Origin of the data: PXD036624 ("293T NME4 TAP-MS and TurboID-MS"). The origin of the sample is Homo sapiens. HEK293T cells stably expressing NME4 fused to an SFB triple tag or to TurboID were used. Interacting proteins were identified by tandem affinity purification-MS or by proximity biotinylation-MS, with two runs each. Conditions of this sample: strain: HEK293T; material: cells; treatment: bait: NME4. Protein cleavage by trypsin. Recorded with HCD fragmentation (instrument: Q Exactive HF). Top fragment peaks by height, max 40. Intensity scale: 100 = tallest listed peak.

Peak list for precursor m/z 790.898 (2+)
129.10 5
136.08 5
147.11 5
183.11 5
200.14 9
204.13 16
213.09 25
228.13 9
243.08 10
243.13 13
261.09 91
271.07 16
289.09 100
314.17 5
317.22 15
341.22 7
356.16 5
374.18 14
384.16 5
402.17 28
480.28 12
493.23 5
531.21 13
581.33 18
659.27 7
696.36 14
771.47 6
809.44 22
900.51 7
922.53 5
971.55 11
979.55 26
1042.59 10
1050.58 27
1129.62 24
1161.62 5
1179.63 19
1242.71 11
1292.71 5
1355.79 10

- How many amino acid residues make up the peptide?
  Its length is 14 residues.

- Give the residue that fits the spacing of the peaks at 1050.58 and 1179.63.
  Measured gap 129.05 versus residue mass 129.04: a match to glutamate (E).

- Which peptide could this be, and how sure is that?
  (+26.02)-DM(+15.99)LEAGILDTYLGK
Chance of being right: 0.85
Other candidates: anything else - 0.15

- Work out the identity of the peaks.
  129.10 is y1-H2O+, 136.08 is Imm-Y, 147.11 is y1+, 204.13 is y2+, 243.13 is int(LE), 261.09 is a2+, 271.07 is b2-H2O+, 289.09 is b2+, 314.17 is int(LEA), 317.22 is y3+, 374.18 is a3+, 384.16 is b3-H2O+, 402.17 is b3+, 480.28 is y4+, 493.23 is int(LDTY), 531.21 is b4+, 581.33 is y5+, 659.27 is b6+, 696.36 is y6+, 809.44 is y7+, 922.53 is y8+, 979.55 is y9+, 1050.58 is y10+, 1161.62 is y11-H2O+, 1179.63 is y11+, 1292.71 is y12+

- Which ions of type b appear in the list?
  b2, b3, b4 and b6.

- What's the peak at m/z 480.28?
  What appears at m/z 480.28 is y4+, namely the last 4 residues (YLGK), charge 1+.

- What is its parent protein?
  T-complex protein 1 subunit theta (CCT8, P50990), residues 491 to 504.